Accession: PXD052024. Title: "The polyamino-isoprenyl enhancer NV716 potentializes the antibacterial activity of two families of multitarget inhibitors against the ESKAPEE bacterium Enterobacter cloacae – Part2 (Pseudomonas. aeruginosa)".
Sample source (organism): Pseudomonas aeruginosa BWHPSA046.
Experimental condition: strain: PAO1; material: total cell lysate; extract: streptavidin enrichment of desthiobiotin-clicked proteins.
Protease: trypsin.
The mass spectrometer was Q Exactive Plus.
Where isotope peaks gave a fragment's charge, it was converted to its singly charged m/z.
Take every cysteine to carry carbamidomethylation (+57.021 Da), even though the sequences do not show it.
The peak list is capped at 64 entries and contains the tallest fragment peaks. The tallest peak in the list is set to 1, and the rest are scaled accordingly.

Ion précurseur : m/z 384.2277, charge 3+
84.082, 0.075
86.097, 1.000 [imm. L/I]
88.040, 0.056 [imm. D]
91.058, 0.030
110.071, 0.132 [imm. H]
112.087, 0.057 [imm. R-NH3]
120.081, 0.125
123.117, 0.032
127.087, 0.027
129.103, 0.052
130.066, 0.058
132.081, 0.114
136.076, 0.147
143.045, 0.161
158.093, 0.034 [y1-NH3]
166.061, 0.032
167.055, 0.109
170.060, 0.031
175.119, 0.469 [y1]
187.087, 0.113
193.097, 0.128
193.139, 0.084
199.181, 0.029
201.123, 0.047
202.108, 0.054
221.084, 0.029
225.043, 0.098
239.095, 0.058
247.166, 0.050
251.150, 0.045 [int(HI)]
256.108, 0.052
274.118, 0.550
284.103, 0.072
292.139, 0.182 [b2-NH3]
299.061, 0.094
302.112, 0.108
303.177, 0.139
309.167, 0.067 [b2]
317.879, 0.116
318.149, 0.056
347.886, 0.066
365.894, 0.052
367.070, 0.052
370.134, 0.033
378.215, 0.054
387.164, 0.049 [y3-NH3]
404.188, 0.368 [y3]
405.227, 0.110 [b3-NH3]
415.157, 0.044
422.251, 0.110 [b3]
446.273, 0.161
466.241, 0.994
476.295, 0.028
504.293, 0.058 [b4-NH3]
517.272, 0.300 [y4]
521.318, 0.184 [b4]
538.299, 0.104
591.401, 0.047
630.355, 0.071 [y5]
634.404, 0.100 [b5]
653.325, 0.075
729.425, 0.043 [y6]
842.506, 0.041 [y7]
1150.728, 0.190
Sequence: K[+43.0058]HIVLLNDR
P(correct): 0.85
Mods: carbamylation on K1; Calculated mass: 1149.6618 Da; Explained intensity: 42%; Neutral mass: 1149.661 Da